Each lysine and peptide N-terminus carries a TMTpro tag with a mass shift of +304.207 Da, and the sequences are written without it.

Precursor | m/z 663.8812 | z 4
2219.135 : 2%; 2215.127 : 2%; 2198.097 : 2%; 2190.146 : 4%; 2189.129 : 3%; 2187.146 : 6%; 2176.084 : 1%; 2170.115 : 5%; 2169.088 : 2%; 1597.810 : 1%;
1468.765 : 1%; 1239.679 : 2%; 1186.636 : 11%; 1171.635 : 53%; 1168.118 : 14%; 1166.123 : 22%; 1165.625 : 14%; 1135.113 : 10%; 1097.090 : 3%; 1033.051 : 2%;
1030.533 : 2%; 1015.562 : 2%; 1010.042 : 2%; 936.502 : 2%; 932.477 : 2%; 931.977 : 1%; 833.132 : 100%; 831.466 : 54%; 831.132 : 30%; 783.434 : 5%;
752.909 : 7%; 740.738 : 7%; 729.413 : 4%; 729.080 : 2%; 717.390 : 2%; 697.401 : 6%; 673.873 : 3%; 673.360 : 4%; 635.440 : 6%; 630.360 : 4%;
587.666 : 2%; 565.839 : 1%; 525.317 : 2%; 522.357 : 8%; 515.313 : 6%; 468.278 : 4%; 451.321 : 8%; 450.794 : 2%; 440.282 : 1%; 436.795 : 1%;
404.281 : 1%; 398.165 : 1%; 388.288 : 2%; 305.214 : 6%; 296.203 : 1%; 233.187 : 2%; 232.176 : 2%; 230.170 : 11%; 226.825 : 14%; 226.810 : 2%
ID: YKETESSAVREELAK
Conf.: strong, 90%
Other contenders: nothing close
Calculated mass: 2651.4952 Da
Precursor error: +0.2 ppm
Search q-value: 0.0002
Precursor neutral mass: 2651.496 Da
Interpreted peaks: 305.214 -> intact tag, 440.282 -> a1, 450.794 -> b2^2+, 451.321 -> y1, 468.278 -> b1, 515.313 -> b3^2+, 522.357 -> y2, 525.317 -> y6^2+, 565.839 -> b4^2+, 630.360 -> b5^2+, 635.440 -> y3, 673.360 -> b12^3+, 673.873 -> b6^2+, 697.401 -> y10^2+, 717.390 -> b7^2+, 729.080 -> y14^3+, 729.413 -> y14^3+ 13C, 752.909 -> b8^2+, 936.502 -> b11-17^2+

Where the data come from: Digested with trypsin. Spectrometer: Orbitrap Fusion Lumos.